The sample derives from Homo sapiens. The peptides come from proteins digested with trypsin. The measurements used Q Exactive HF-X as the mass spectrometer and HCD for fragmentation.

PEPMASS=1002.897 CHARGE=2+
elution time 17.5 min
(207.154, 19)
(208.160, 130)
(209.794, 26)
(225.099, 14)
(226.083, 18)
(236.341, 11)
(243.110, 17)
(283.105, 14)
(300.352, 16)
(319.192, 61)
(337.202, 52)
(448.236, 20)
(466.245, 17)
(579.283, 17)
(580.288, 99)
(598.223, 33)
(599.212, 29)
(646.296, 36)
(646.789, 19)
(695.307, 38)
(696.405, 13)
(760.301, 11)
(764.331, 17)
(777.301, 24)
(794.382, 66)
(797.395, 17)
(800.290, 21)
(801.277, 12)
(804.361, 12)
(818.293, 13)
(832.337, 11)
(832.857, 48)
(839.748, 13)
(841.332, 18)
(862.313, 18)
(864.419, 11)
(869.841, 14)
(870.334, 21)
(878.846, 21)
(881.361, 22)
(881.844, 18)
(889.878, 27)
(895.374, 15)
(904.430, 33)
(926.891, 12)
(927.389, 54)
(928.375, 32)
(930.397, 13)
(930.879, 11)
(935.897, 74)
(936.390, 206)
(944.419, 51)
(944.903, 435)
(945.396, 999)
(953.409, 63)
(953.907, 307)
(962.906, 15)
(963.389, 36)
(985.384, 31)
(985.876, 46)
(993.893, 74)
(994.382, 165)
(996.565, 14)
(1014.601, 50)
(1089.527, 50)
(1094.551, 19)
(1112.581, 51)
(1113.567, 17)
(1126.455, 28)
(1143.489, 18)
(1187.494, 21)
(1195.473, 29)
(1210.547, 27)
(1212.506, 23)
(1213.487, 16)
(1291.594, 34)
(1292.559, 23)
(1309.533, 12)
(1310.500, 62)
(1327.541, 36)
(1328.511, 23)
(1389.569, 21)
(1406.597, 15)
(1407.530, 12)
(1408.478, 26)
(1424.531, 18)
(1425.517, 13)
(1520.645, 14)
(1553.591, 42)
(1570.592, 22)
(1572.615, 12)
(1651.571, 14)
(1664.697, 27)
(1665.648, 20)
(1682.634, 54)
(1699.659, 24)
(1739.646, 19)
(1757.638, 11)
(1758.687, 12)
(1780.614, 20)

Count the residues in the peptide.
The peptide is 17 residues long.

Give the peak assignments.
953.907 is prec-H3PO4²⁺, 994.382 is prec-NH3²⁺, 208.160 is y2, 580.288 is y5, 993.893 is prec-H2O²⁺, 1310.500 is b11, 319.192 is y3-H2O, 927.389 is y8-H3PO4, 337.202 is y3, 1089.527 is y9-H3PO4, 832.857 is y15-H3PO4²⁺, 695.307 is y6, 963.389 is b9-NH3, 1327.541 is b12-H3PO4, 646.296 is y11-H3PO4²⁺, 1291.594 is y11-H3PO4, 598.223 is b6-H2O, 599.212 is b6-NH3, 1126.455 is b10-NH3, 1664.697 is y15-H3PO4, 889.878 is y16-H3PO4²⁺, 1408.478 is b12-NH3, 1699.659 is b15-H3PO4, 1212.506 is b11-H3PO4, 1570.592 is b14-H3PO4, 800.290 is b8-H2O, 878.846 is b16-H3PO4²⁺, 1187.494 is y9, 1389.569 is y11, 448.236 is y4-H2O, 1780.614 is b15-NH3, 226.083 is b2-NH3, 881.844 is y15²⁺, 1143.489 is b10, 862.313 is y7, 764.331 is y7-H3PO4, 466.245 is y4, 243.110 is b2, 1406.597 is y12-H3PO4, 1651.571 is b14-NH3, 1520.645 is y13-H3PO4, 283.105 is b3-NH3, 225.099 is b2-H2O, 1425.517 is b12, 818.293 is b8, 801.277 is b8-NH3

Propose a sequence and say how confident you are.
QNGSNDSDR(+6.02)YS(+79.97)DNEEGK(+4.03)
ID confidence: 99%

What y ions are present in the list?
y2, y3, y4, y5, y6, y7, y9, y11 and y15.

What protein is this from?
Lamina-associated polypeptide 2, isoform alpha (TMPO, P42166), residues 174 to 190.